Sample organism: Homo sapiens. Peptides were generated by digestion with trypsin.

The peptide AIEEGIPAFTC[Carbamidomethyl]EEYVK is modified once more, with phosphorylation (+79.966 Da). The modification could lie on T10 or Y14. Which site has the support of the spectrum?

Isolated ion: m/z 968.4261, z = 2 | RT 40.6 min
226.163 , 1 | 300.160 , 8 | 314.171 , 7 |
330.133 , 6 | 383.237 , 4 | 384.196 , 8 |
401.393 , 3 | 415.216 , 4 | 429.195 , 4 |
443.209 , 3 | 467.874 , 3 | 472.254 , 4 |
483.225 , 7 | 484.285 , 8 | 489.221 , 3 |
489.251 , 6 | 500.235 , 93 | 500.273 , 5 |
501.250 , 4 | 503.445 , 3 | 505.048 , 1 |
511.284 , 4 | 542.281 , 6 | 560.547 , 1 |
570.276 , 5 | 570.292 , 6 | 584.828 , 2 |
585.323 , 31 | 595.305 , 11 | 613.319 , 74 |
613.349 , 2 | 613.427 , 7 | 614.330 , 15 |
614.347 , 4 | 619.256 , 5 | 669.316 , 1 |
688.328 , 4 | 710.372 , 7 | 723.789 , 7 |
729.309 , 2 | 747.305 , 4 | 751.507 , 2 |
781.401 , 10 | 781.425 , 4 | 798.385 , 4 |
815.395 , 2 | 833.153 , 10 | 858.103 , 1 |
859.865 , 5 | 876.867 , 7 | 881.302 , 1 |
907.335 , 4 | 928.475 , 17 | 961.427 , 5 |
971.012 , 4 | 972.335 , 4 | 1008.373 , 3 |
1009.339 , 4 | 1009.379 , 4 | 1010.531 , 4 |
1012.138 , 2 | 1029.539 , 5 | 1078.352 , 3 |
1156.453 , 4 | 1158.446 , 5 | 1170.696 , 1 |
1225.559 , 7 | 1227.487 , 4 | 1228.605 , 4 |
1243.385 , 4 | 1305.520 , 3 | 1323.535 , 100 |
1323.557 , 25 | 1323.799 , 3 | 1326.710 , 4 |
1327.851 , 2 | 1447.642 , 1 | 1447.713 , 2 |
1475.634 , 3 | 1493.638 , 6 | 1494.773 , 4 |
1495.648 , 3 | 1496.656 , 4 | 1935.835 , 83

Y14 carries the modification: AIEEGIPAFTC[Carbamidomethyl]EEY[Phospho]VK. ion(s): y5 at 747.305, y6 at 907.335 and b10 at 1029.539 | fits: Y14 | does not fit: T10.

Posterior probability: 99%
Ion assignments: 747.31 (y5); 907.34 (y6); 1008.37 (y7); 1323.54 (y10); 1493.64 (y12); 314.17 (b3); 443.21 (b4); 500.24 (b5); 613.32 (b6); 710.37 (b7); 781.40 (b8); 928.48 (b9); 1029.54 (b10); 1447.64 (b13); 1305.52 (y10-H2O); 1475.63 (y12-H2O); 595.31 (b6-H2O); 415.22 (a4); 585.32 (a6); 1935.84 (parent); 429.20 (int IEEG)